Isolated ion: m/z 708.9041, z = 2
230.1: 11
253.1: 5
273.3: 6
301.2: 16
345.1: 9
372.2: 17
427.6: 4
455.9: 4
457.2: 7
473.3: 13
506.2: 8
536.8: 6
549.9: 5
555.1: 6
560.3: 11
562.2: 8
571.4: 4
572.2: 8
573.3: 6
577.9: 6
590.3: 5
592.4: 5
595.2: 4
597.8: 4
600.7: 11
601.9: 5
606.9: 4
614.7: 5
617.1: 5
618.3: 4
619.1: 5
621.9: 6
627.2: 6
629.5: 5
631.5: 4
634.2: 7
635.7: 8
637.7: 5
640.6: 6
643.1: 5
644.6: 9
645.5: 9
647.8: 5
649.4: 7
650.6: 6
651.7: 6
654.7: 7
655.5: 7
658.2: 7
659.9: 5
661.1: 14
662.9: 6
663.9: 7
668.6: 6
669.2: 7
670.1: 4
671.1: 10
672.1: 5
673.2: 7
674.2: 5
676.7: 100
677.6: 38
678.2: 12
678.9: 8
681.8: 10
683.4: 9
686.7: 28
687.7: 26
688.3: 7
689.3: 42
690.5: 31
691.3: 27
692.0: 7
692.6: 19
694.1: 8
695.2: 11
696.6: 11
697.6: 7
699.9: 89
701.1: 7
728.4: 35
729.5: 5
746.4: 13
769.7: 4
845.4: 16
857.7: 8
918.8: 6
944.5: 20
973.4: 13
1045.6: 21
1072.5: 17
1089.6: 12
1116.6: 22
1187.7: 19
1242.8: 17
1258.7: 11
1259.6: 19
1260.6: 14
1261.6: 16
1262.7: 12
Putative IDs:
1) (tmt)-AATSEGVQVK(ac)R	99%
Calculated mass: 1415.7935 Da; Mass error: +0.1 ppm; Share of listed intensity explained: 32%; Cleavages seen: 10 of 10; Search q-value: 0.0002
Ions assigned: 345.1 y2 | 572.2 y4 | 728.4 y6 | 944.5 y8 | 1045.6 y9 | 1116.6 y10 | 301.2 b1 | 372.2 b2 | 473.3 b3 | 560.3 b4 | 689.3 b5 | 746.4 b6 | 845.4 b7 | 973.4 b8 | 1072.5 b9 | 1242.8 b10 | 699.9 parent-H2O++ | 729.5 y6 isotope

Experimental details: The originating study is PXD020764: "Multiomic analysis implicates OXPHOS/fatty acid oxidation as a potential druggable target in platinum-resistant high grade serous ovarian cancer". The biological source of the sample is Homo sapiens. Recorded for this sample: material: cells; health: high grade serous ovarian cancer; extract: acetyl-lysine peptide enrichment (acetylome); multiplexed conditions: cell line pairs (platinum-sensitive and resistant), carboplatin 8 h, 24 h or vehicle, plus bridge channel. The protease used was trypsin. These are CID spectra acquired on Orbitrap Fusion. Fragments were measured at unit resolution, so match them within 0.5 m/z.